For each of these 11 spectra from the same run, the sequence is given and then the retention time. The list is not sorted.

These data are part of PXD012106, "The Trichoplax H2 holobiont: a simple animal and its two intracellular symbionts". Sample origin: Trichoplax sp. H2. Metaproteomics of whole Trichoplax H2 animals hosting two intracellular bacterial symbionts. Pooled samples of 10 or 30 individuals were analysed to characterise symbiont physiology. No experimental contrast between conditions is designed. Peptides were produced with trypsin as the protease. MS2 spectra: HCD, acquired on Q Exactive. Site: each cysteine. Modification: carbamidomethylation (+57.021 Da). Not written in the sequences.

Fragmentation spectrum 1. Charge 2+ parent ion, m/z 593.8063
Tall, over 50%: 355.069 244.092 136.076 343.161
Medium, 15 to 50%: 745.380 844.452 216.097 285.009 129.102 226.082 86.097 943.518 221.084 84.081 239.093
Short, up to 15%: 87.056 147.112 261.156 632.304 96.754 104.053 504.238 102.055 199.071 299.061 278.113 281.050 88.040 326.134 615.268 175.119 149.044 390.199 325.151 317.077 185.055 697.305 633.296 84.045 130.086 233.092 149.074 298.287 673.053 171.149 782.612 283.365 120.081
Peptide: NEVVIQNEGGK - almost certain, 99%
Labelled peaks: 84.045 (imm(E-H2O)), 84.081 (imm(K-NH3)), 86.097 (imm(L/I)), 87.056 (a1), 102.055 (imm(E)), 129.102 (y1-H2O), 130.086 (y1-NH3), 147.112 (y1), 216.097 (a2), 226.082 (b2-H2O), 244.092 (b2), 261.156 (y3), 325.151 (b3-H2O), 326.134 (b3-NH3), 343.161 (b3), 390.199 (y4), 504.238 (y5), 615.268 (y6-NH3), 632.304 (y6), 745.380 (y7), 844.452 (y8), 943.518 (y9)
Recorded at 58.2 min

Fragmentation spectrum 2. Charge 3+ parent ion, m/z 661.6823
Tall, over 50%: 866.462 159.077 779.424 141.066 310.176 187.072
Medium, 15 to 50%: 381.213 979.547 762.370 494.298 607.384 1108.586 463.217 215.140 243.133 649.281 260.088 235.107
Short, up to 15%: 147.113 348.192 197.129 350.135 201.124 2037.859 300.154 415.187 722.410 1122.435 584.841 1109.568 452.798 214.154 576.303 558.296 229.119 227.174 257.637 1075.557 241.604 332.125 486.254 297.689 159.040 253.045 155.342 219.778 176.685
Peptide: GELDSFLIEISGDILAYK - almost certain, 99%
Labelled peaks: 147.113 (y1), 159.077 (a2), 187.072 (b2), 201.124 (internal IS), 215.140 (internal EL-CO), 227.174 (internal LI), 229.119 (internal LD), 235.107 (internal SF), 243.133 (internal EL), 260.088 (internal SGD), 300.154 (b3), 310.176 (y2), 332.125 (internal DSF-H2O), 348.192 (internal SFL), 350.135 (internal DSF), 381.213 (y3), 415.187 (b4), 463.217 (internal LDSF), 494.298 (y4), 607.384 (y5), 649.281 (b6), 722.410 (y6), 762.370 (b7), 779.424 (y7), 866.462 (y8), 979.547 (y9), 1108.586 (y10)
Recorded at 421.6 min

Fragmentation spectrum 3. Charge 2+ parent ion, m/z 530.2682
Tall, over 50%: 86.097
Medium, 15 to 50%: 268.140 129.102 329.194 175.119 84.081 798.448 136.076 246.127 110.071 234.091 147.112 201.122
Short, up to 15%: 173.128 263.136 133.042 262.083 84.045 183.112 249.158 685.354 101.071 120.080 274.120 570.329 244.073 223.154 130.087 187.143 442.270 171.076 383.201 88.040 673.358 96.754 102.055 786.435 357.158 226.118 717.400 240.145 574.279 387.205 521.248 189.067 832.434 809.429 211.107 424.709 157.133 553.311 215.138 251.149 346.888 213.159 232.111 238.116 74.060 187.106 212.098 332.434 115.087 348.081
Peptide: CTLDQLPGR - almost certain, 99%
Labelled peaks: 74.060 (imm(T)), 84.045 (imm(Q-NH3)), 86.097 (imm(L/I)), 88.040 (imm(D)), 101.071 (imm(Q)), 133.042 (a1), 175.119 (y1), 234.091 (a2), 244.073 (b2-H2O), 262.083 (b2), 329.194 (y3), 357.158 (b3-H2O), 442.270 (y4), 521.248 (precursor-H2O++), 553.311 (y5-NH3), 570.329 (y5), 685.354 (y6), 798.448 (y7)
Recorded at 111.5 min

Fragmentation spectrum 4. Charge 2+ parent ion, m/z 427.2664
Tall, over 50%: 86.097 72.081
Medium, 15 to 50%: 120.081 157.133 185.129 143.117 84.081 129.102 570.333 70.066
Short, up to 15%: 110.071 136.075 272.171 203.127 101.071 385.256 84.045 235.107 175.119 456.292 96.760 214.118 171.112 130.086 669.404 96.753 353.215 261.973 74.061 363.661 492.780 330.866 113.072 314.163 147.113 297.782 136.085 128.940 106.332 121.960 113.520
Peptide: LAVNAIPR - almost certain, 99%
Labelled peaks: 70.066 (imm(P)), 72.081 (imm(V)), 86.097 (imm(L/I)), 143.117 (internal AV-CO), 157.133 (a2), 171.112 (internal AV), 175.119 (y1), 185.129 (b2), 214.118 (internal VN), 272.171 (y2), 385.256 (y3), 456.292 (y4), 570.333 (y5), 669.404 (y6)
Recorded at 120.3 min

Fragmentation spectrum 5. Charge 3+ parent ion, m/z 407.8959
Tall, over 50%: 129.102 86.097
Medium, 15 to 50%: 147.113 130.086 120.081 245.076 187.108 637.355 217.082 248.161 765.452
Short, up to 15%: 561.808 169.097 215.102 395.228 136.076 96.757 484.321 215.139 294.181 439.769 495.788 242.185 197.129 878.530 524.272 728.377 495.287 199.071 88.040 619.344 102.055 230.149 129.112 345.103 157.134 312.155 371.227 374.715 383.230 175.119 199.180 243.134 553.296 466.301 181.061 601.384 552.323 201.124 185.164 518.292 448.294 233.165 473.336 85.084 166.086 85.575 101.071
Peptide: VDELKLEFTK - almost certain, 99%
Labelled peaks: 86.097 (imm(L/I)), 88.040 (imm(D)), 102.055 (imm(E)), 120.081 (imm(F)), 129.102 (y1-H2O), 130.086 (y1-NH3), 147.113 (y1), 187.108 (a2), 215.102 (b2), 215.139 (internal EL-CO), 217.082 (internal DE-CO), 230.149 (y2-H2O), 242.185 (internal LK), 243.134 (internal EL), 245.076 (internal DE), 248.161 (y2), 371.227 (internal ELK), 374.715 (y6-NH3++), 383.230 (y6++), 395.228 (y3), 439.769 (y7++), 495.287 (y8-H2O++), 524.272 (y4), 553.296 (y9-NH3++), 561.808 (y9++), 619.344 (y5-H2O), 637.355 (y5), 765.452 (y6), 878.530 (y7)
Recorded at 154.7 min

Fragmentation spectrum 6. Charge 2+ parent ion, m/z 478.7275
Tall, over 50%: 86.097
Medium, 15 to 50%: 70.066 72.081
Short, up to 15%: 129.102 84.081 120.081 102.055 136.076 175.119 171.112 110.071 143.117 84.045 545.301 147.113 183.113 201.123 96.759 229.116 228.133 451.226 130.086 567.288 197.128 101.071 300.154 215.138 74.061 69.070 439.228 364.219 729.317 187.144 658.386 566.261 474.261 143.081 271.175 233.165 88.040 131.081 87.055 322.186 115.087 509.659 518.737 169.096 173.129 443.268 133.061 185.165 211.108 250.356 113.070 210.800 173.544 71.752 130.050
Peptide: LNYDEFR - almost certain, 98%
Labelled peaks: 84.045 (imm(E-H2O)), 86.097 (imm(L/I)), 87.055 (imm(N)), 88.040 (imm(D)), 102.055 (imm(E)), 120.081 (imm(F)), 136.076 (imm(Y)), 175.119 (y1), 211.108 (b2-NH3), 228.133 (b2), 322.186 (y2), 451.226 (y3), 566.261 (y4), 729.317 (y5)
Recorded at 125.3 min

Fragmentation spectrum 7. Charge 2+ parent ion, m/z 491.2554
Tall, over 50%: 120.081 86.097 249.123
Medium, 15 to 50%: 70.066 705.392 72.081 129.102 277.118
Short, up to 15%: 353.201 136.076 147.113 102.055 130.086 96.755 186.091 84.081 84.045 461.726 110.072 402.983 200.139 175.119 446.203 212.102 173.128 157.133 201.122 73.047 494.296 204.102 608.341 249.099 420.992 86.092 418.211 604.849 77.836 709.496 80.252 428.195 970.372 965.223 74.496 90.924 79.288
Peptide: FEPNSFLK - highly likely, 95%
Labelled peaks: 70.066 (imm(P)), 84.045 (imm(E-H2O)), 84.081 (imm(K-NH3)), 86.097 (imm(L/I)), 102.055 (imm(E)), 120.081 (imm(F)), 129.102 (y1-H2O), 130.086 (y1-NH3), 147.113 (y1), 212.102 (internal PN), 249.123 (a2), 277.118 (b2), 353.201 (y6++), 446.203 (internal PNSF), 494.296 (y4), 608.341 (y5), 705.392 (y6)
Recorded at 163.3 min

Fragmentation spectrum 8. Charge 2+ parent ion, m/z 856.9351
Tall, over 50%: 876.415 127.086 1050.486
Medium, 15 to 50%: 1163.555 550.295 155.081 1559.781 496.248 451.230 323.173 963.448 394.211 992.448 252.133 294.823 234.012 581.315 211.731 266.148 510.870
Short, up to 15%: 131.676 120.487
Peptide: GPPAQVISSPPADYTGR - almost certain, 99%
Labelled peaks: 127.086 (a2), 155.081 (b2), 252.133 (b3), 266.148 (internal PPA), 323.173 (b4), 451.230 (b5), 496.248 (y4), 550.295 (b6), 876.415 (y8), 963.448 (y9), 1050.486 (y10), 1163.555 (y11)
Recorded at 159.6 min

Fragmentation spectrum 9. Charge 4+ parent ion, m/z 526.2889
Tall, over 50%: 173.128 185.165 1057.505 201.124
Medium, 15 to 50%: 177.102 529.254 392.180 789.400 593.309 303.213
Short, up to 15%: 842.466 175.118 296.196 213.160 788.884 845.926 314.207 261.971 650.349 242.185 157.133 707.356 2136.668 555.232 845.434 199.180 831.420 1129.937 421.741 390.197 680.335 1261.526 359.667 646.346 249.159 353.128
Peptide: VLSLLYDIKPELHENYR - almost certain, 99%
Labelled peaks: 175.118 (y1), 185.165 (a2), 213.160 (b2), 296.196 (internal LSL-H2O), 314.207 (internal LSL), 359.667 (y5++), 392.180 (internal LYD), 529.254 (y8++), 593.309 (y9++), 707.356 (y11++), 788.884 (y12++), 831.420 (y6), 845.434 (y13++), 1057.505 (y8)
Recorded at 380.1 min

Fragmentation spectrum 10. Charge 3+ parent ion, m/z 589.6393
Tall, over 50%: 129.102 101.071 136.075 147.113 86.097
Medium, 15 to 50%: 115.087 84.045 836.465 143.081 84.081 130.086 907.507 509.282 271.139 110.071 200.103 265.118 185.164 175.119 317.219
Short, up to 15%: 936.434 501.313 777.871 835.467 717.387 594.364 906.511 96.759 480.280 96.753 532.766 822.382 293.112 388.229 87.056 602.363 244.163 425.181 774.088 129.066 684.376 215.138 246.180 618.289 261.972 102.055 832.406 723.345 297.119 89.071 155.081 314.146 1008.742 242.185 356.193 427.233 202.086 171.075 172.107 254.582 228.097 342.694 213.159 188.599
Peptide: VLHKIDNDDDTINVR - almost certain, 99%
Labelled peaks: 84.081 (imm(K-NH3)), 86.097 (imm(L/I)), 87.056 (imm(N)), 110.071 (imm(H)), 175.119 (y1), 185.164 (a2), 213.159 (b2), 388.229 (y3), 501.313 (y4), 602.363 (y5), 717.387 (y6), 777.871 (y13++), 832.406 (y7)
Recorded at 86.3 min

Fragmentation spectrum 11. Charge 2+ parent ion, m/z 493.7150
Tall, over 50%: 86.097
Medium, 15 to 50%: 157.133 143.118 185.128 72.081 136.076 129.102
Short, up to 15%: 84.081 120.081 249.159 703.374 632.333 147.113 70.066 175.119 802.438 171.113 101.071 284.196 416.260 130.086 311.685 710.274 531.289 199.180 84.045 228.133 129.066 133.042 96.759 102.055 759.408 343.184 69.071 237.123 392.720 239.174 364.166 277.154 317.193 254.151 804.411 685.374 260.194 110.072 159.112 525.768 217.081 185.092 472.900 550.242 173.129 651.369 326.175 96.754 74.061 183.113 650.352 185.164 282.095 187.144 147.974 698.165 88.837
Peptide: IYCWCGK - highly likely, 90%
Labelled peaks: 84.081 (imm(K-NH3)), 86.097 (imm(L/I)), 129.102 (y1-H2O), 130.086 (y1-NH3), 133.042 (imm(C(cam))), 136.076 (imm(Y)), 147.113 (y1), 249.159 (a2), 277.154 (b2), 364.166 (y3), 550.242 (y4), 710.274 (y5)
Probable second peptide in the scan: AIVATDVAAR [z=2] - 175.119 (y1), 185.128 (b2), 284.196 (b3), 317.193 (y3), 416.260 (y4), 531.289 (y5), 632.333 (y6), 703.374 (y7), 802.438 (y8)
Recorded at 97.3 min